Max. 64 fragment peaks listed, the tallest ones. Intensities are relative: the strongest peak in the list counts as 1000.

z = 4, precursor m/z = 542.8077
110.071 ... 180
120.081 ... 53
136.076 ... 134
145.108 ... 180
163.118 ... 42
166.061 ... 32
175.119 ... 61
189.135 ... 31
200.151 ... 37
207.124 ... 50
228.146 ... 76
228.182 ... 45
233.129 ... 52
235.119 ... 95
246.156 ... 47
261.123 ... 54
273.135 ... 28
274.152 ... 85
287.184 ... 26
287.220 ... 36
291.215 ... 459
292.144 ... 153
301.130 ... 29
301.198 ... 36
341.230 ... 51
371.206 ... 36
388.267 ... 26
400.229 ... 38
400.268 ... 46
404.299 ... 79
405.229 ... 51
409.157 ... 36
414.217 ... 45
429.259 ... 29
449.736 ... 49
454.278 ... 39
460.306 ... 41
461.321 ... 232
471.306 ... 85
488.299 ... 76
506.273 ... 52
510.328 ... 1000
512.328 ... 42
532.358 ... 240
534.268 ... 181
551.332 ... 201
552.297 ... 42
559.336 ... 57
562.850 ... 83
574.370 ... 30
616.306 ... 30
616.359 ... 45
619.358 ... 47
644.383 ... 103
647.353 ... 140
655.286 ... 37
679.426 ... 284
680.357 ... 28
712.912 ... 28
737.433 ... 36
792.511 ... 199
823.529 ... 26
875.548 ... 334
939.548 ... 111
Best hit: [iTRAQ4plex]-EPYIPHYTSLK[iTRAQ4plex]PYK[iTRAQ4plex]
Reliability: firm, 99%
Other candidates: n/a
Formula: C96[13C]9H158N21[15N]3O25
Backbone bonds with an ion: 12 of 13
Protein: Ciliary microtubule inner protein 2A (Cimip2a, Q9D4K5)
Protein's organism: Mus musculus
Order taken from the database: S9-L10
Assignments:
- 291.215: y1
- 454.278: y2
- 551.332: y3
- 823.529: y4
- 512.328: y6 2+
- 562.850: y7 2+
- 644.383: y8 2+
- 712.912: y9 2+
- 274.152: b1
- 371.206: b2
- 534.268: b3
- 647.353: b4
- 246.156: a1
- 506.273: a3
- 619.358: a4
- 574.370: internal TSLK[iTRAQ4plex]
- 110.071: imm H
- 136.076: imm Y
- 145.108: tag ion

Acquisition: Species sampled: Mus musculus. Experimental condition: material: sperm; itraq mix: Cmtm4 knockout and wild type. Protease used: trypsin. Instrument | Q Exactive.